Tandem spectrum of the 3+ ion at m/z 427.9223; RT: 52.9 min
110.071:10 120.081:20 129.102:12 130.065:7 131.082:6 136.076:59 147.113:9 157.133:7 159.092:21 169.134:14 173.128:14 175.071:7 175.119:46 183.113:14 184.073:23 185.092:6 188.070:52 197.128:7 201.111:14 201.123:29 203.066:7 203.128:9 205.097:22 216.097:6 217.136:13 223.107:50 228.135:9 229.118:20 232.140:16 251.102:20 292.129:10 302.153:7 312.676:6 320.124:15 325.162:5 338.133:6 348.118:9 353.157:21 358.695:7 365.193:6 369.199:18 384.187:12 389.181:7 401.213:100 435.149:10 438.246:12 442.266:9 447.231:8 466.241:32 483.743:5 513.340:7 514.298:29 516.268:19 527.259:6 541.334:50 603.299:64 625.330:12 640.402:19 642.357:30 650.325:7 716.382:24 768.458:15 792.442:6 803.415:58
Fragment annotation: 175.119: y1 +R | 401.213: y3 +PE | 201.111: y3(2+) | 514.298: y4 +I | 642.357: y5 +Q | 442.266: b4 | 541.334: b5 +V | 640.402: b6 +V | 768.458: b7 +Q | 384.187: y3-NH3 | 625.330: y5-NH3 | 312.676: y5-H2O(2+) | 183.113: b2-NH3 | 513.340: a5
Ranking:
#1 KALEVVQIPER (confidence 99%)
Mods: none
Elemental formula: C57H100N16O17
Theoretical neutral mass: 1280.7452 Da
Error: -0.1 ppm
Intensity explained: 30%
Cleavages seen: 6 of 10
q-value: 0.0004
From protein: Glutamate dehydrogenase (gdhA, C6EVR5)
Location: 33-43
Species: Phaffia rhodozyma
Order not shown by the fragments: K1-E4, P9-E10

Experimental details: Sample: Phaffia rhodozyma. The sample: strain: CBS 6938; material: cells; time: 12 h culture; extract: K-ε-GG ubiquitin remnant peptide enrichment. Proteins were subjected to digestion with trypsin. MS/MS on Q Exactive HF-X, fragmentation by HCD.